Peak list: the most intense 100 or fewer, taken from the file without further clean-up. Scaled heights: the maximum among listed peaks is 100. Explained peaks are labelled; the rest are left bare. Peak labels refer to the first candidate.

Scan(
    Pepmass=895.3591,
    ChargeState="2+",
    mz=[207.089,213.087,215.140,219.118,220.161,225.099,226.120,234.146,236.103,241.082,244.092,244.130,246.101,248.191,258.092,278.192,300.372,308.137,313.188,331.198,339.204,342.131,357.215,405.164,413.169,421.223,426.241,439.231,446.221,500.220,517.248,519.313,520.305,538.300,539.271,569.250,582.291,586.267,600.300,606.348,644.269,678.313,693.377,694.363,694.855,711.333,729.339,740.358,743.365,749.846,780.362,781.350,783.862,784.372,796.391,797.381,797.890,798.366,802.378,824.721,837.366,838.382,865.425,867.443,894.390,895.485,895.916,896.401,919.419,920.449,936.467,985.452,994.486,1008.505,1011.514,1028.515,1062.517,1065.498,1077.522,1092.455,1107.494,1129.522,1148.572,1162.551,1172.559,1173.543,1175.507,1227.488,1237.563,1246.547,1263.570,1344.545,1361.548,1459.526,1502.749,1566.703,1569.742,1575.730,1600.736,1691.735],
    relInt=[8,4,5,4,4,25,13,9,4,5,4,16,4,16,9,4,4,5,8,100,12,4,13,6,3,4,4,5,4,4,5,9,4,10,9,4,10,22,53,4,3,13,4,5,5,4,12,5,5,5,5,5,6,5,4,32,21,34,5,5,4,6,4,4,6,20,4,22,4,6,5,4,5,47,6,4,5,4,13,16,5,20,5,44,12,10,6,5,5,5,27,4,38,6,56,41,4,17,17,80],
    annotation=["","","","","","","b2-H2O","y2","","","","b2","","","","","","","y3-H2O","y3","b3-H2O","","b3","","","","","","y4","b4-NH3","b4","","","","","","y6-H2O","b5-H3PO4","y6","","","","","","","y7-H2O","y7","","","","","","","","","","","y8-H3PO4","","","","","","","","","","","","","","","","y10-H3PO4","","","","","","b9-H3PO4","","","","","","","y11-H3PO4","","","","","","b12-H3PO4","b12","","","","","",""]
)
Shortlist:
1. DKLC[+57.0215]S[+79.9663]PLS[+79.9663]EPGDPSK (0.99)
Theoretical neutral mass: 1788.7042 Da | Precursor error: -0.3 ppm | Share of listed intensity explained: 36% | Bonds covered: 8 of 14 | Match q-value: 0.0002 | Protein match: Zinc finger protein 318 (ZNF318, Q5VUA4) | Location: 2185-2199 | Taxon: Homo sapiens | Precursor neutral mass: 1788.704 Da | Residues the ladder does not order: D1-K2, S5-S8, P10-G11, S14-K15

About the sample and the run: Derived from Homo sapiens. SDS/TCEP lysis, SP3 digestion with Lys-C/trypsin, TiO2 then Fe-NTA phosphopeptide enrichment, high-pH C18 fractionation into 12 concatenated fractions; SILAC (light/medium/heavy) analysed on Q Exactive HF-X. Digest: trypsin. Measured on Q Exactive HF-X. Fragment m/z values are singly charged equivalents where a charge could be assigned, and as recorded otherwise.